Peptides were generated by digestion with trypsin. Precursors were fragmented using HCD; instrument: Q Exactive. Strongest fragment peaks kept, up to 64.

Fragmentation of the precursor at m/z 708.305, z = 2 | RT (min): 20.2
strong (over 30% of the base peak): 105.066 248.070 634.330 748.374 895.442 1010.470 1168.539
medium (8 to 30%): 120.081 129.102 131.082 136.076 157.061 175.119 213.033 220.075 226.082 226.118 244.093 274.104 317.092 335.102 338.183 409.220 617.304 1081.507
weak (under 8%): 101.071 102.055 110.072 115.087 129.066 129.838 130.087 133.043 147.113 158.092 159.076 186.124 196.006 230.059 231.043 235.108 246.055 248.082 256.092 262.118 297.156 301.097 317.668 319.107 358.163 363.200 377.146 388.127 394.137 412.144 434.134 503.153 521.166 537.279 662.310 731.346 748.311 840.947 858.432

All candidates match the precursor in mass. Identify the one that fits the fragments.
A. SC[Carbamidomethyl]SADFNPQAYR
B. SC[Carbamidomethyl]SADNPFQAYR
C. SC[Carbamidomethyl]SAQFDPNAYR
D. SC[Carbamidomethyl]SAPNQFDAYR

A (SC[Carbamidomethyl]SADFNPQAYR). Ion matches (b and y): 13 for A, 11 for B, 8 for C and 8 for D.

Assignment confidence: very high
Assignments: y1 175.119; y2 338.183; y3 409.220; y4 537.279; y5 634.330; y6 748.374; y7 895.442; y8 1010.470; y9 1081.507; y10 1168.539; b2 248.070; b3 335.102; b5 521.166; y1-NH3 158.092; y5-NH3 617.304; y6-NH3 731.346; b2-H2O 230.059; b3-H2O 317.092; b4-H2O 388.127; b5-H2O 503.153; a2 220.075; int(SA-CO) 131.082; int(SA) 159.076; int(PQ) 226.118; int(AY) 235.108; int(SAD-H2O) 256.092; int(FN) 262.118; int(SAD) 274.104; int(PQA) 297.156; int(C[Carbamidomethyl]SA-H2O) 301.097; int(C[Carbamidomethyl]SA) 319.107; int(DFN) 377.146; int(C[Carbamidomethyl]SAD) 434.134; Imm-Q 101.071; Imm-F 120.081; Imm-C(cam) 133.043; Imm-Y 136.076